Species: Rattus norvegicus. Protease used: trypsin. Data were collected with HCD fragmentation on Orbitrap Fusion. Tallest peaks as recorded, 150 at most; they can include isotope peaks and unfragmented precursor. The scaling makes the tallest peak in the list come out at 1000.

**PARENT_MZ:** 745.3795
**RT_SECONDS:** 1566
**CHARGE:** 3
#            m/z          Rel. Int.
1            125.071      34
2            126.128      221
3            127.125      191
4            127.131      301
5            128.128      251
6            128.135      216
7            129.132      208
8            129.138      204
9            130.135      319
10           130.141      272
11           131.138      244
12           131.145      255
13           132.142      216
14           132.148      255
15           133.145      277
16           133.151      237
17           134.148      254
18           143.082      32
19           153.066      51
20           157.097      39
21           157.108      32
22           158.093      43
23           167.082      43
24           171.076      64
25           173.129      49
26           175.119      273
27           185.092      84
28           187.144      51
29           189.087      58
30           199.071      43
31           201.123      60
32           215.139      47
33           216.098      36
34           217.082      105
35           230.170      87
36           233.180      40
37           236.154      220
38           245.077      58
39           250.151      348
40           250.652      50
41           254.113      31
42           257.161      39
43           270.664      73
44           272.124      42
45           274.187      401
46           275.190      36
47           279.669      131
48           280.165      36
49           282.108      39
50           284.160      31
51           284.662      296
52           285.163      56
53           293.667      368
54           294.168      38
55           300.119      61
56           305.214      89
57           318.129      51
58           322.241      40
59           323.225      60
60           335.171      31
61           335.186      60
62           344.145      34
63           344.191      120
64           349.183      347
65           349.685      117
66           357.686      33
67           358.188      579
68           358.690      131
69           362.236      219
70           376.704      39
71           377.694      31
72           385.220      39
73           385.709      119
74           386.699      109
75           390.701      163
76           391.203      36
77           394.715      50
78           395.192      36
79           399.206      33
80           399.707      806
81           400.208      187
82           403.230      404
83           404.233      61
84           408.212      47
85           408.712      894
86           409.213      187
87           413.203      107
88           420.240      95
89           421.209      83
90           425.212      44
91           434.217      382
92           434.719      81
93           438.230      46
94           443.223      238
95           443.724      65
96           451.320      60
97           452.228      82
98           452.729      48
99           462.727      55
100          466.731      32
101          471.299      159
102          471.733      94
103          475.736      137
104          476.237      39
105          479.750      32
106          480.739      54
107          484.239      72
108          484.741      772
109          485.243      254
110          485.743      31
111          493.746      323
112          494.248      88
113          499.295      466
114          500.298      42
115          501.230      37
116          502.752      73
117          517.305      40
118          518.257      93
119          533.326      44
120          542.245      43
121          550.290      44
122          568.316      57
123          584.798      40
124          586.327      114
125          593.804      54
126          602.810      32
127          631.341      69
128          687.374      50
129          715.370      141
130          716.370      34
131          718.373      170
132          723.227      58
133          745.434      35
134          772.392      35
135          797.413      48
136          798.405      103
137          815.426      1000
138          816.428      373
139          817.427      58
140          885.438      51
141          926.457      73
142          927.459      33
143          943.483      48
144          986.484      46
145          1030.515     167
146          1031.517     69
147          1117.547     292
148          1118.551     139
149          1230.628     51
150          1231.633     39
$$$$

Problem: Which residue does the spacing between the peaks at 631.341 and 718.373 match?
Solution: The gap equals 87.032 and corresponds to serine (S), which has a residue mass of 87.032.

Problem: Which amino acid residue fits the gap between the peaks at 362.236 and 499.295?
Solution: Gap 137.059: histidine (H), residue mass 137.059.

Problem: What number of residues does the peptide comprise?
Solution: The peptide has 18 residues.

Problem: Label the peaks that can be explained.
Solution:
175.119 → y1
274.187 → y2
403.230 → y3
518.257 → y4
631.341 → y5
718.373 → y6
815.426 → y7
408.212 → y7²⁺
943.483 → y8
1030.515 → y9
1117.547 → y10
1230.628 → y11
362.236 → b1
499.295 → b2
250.151 → b2²⁺
586.327 → b3
293.667 → b3²⁺
715.370 → b4
358.188 → b4²⁺
408.712 → b5²⁺
452.228 → b6²⁺
502.752 → b7²⁺
602.810 → b9²⁺
157.108 → y1-H2O
158.093 → y1-NH3
257.161 → y2-NH3
385.220 → y3-H2O
501.230 → y4-NH3
797.413 → y7-H2O
926.457 → y8-NH3
568.316 → b3-H2O
284.662 → b3-H2O²⁺
349.183 → b4-H2O²⁺
798.405 → b5-H2O
399.707 → b5-H2O²⁺
885.438 → b6-H2O
443.223 → b6-H2O²⁺
986.484 → b7-H2O
493.746 → b7-H2O²⁺
550.290 → b8-H2O²⁺
593.804 → b9-H2O²⁺
471.299 → a2
687.374 → a4
157.097 → PS-CO internal
167.082 → PS-H2O internal
171.076 → TS-H2O internal
173.129 → LS-CO internal
185.092 → PS internal
187.144 → TL-CO internal
189.087 → TS internal
199.071 → SE-H2O internal
201.123 → LS internal
215.139 → TL internal
216.098 → SQ internal
217.082 → SE internal
245.077 → DE internal
300.119 → SET-H2O internal
318.129 → SET internal
344.145 → DEV internal
413.203 → PSID internal
542.245 → PSIDE internal
305.214 → intact tag
126.128 → reporter ion
127.125 → reporter ion
127.131 → reporter ion
128.128 → reporter ion
128.135 → reporter ion
129.132 → reporter ion
129.138 → reporter ion
130.135 → reporter ion
130.141 → reporter ion
131.138 → reporter ion
131.145 → reporter ion
132.142 → reporter ion
132.148 → reporter ion
133.145 → reporter ion
133.151 → reporter ion
134.148 → reporter ion
250.652 → b2²⁺+i
275.190 → y2+i
285.163 → b3-H2O²⁺+i
294.168 → b3²⁺+i
349.685 → b4-H2O²⁺+i
358.690 → b4²⁺+i
400.208 → b5-H2O²⁺+i
404.233 → y3+i
409.213 → b5²⁺+i
443.724 → b6-H2O²⁺+i
452.729 → b6²⁺+i
494.248 → b7-H2O²⁺+i
500.298 → b2+i
716.370 → b4+i
816.428 → y7+i
817.427 → y7+2i
927.459 → y8-NH3+i
1031.517 → y9+i
1118.551 → y10+i
1231.633 → y11+i

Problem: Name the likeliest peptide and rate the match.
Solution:
* (+304.21)-GHSETSTLSSQPSIDEVR (high)

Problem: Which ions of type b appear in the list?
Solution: b1, b2, b3, b4, b5, b6, b7 and b9.

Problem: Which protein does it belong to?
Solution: RIKEN cDNA D430041D05 gene like (G2, A0A8I6GJS5), residues 1833 to 1850; the same sequence is also encoded elsewhere (other genes: 1).